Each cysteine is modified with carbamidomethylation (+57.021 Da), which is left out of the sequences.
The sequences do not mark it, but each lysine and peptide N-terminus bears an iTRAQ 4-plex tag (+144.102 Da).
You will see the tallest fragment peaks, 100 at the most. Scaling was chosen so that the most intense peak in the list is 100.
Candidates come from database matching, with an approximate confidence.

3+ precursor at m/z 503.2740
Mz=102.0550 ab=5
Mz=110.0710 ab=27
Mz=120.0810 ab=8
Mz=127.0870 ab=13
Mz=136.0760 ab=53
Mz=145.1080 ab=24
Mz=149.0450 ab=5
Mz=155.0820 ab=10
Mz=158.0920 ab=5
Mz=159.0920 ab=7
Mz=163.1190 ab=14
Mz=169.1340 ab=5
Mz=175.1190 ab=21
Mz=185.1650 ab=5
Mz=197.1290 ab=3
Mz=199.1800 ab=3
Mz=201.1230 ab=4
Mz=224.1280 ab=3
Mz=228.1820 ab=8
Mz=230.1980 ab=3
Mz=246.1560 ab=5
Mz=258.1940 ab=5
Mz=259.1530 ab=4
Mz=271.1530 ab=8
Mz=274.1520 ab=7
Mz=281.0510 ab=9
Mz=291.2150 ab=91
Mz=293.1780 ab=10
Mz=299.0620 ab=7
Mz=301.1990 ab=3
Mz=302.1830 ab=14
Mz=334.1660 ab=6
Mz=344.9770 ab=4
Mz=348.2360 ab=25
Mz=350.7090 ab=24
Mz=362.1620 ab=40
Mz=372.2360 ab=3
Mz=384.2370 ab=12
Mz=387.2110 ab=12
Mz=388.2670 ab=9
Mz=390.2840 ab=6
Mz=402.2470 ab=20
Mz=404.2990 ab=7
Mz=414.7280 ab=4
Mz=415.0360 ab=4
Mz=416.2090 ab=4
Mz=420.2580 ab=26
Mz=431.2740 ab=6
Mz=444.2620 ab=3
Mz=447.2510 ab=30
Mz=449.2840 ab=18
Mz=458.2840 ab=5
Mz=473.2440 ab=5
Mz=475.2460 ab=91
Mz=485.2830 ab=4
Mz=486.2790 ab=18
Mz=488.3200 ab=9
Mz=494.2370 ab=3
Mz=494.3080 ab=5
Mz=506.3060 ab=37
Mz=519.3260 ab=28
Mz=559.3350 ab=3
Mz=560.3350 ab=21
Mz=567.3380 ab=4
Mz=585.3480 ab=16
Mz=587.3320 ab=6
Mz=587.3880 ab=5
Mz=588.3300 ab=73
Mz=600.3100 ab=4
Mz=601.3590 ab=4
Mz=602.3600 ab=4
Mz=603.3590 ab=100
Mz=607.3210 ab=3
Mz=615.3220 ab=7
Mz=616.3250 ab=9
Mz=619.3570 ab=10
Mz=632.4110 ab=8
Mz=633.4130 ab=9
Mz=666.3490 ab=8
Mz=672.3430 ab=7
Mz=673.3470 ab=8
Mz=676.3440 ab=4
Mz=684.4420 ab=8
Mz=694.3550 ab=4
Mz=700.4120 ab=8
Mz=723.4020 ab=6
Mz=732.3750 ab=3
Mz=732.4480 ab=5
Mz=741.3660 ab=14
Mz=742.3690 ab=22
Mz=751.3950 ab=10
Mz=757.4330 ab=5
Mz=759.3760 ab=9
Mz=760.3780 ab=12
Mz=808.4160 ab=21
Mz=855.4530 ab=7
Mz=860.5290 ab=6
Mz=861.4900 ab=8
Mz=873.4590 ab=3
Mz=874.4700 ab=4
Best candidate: GCLLYGPPGTGK
Confidence: fairly high
Other possibilities: none close
Backbone bonds with an ion: 10 of 11
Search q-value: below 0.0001
Species: Mus musculus
Observed mass: 1506.800 Da
Order not shown by the fragments: G1-C2
Fragment annotation: 127.0870 [int GP-CO] | 136.0760 [imm. Y] | 145.1080 [tag ion] | 155.0820 [int GP] | 291.2150 [y1] | 293.1780 [y5-H2O(2+)] | 302.1830 [y5(2+)] | 334.1660 [a2] | 348.2360 [y2] | 350.7090 [y6(2+)] | 362.1620 [b2] | 431.2740 [y3-H2O] | 447.2510 [a3] | 449.2840 [y3] | 475.2460 [b3] | 506.3060 [y4] | 560.3350 [a4] | 585.3480 [y5-H2O] | 588.3300 [b4] | 603.3590 [y5] | 700.4120 [y6] | 723.4020 [a5] | 751.3950 [b5] | 757.4330 [y7] | 808.4160 [b6]

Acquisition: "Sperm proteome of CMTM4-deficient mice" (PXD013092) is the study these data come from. The sample originates from Mus musculus. Recorded for this sample: material: sperm; itraq mix: Cmtm4 knockout and wild type. Proteins were proteolysed with trypsin. The instrument was Q Exactive.